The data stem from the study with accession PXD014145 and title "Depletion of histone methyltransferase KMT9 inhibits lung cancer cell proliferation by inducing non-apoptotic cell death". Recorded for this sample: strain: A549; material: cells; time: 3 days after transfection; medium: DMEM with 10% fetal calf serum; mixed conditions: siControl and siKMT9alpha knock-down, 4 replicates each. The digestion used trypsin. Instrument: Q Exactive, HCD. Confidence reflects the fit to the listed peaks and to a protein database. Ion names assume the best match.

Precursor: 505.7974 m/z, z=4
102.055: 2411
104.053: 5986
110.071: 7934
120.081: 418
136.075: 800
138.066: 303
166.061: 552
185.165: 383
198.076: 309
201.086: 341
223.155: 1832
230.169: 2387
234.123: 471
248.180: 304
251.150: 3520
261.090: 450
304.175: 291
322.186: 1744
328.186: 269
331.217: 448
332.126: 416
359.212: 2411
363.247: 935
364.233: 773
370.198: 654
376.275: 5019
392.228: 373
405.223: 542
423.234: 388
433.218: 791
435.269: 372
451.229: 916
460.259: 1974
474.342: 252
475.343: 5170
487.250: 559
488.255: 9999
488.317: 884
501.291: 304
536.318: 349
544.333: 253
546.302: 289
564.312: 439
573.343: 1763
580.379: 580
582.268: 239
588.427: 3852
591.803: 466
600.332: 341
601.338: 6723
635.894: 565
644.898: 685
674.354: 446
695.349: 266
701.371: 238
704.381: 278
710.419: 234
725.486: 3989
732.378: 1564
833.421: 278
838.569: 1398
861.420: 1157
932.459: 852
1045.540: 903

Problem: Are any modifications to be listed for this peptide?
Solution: Yes, the peptide carries a TMT 6/10/11-plex tag on the N-terminus and a TMT 6/10/11-plex tag on K13.

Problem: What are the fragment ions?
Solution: 102.055 [immonium E], 104.053 [immonium M], 110.071 [immonium H], 201.086 [int. EA], 223.155 [int. LH-CO], 230.169 [tag ion], 251.150 [int. LH], 261.090 [int. ME], 322.186 [int. ALH], 331.217 [a1], 332.126 [int. MEA], 359.212 [b1], 363.247 [y4++], 364.233 [int. LHL], 376.275 [y1], 435.269 [int. ALHL], 451.229 [int. EALH], 460.259 [a2], 475.343 [y2], 488.255 [b2], 488.317 [y6++], 501.291 [precursor-H2O++++], 573.343 [a3], 580.379 [y8++], 588.427 [y3], 591.803 [b8++], 601.338 [b3], 635.894 [y9-H2O++], 644.898 [y9++], 704.381 [a4], 710.419 [y10++], 725.486 [y4], 732.378 [b4], 833.421 [a5], 838.569 [y5], 861.420 [b5], 932.459 [b6], 1045.540 [b7]

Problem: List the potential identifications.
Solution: (tmt)-EELMEALHLHLVK(tmt) (almost certain)